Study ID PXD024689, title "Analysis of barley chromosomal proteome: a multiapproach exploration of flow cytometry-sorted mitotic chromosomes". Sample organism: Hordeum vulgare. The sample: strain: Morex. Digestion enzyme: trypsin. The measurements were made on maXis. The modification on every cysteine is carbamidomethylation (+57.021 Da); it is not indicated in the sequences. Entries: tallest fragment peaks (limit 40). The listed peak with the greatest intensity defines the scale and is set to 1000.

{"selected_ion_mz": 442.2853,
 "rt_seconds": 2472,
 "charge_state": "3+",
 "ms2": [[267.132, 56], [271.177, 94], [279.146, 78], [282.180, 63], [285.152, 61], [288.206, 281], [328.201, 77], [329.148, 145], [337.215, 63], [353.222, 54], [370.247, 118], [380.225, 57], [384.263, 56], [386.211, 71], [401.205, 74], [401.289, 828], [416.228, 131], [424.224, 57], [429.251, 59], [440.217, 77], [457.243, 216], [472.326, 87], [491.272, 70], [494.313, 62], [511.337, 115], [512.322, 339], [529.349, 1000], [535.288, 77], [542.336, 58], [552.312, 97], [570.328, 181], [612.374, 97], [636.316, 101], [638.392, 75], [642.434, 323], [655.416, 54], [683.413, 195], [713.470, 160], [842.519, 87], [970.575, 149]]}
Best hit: ILKQEALQLLR
Confidence: secure
Elemental formula: C60H109N17O16
Precursor mass error: +7.7 ppm
Matched intensity: 70%
Backbone bonds with an ion: 7 of 10
Protein match: Predicted protein (LOC123427779, F2CTD4)
Position in protein: 420-430
Species: Hordeum vulgare
Precursor neutral mass: 1323.834 Da
Order not shown by the fragments: I1-K3, L10-R11
Peak labels:
y2-NH3 271.177
y2 288.206
internal QEA 329.148
internal LKQ 370.247
y3-NH3 384.263
y3 401.289
internal KQEA 457.243
y4-H2O 511.337
y4-NH3 512.322
y4 529.349
b5 612.374
y5 642.434
a6 655.416
b6 683.413
y6 713.470
y7 842.519
y8 970.575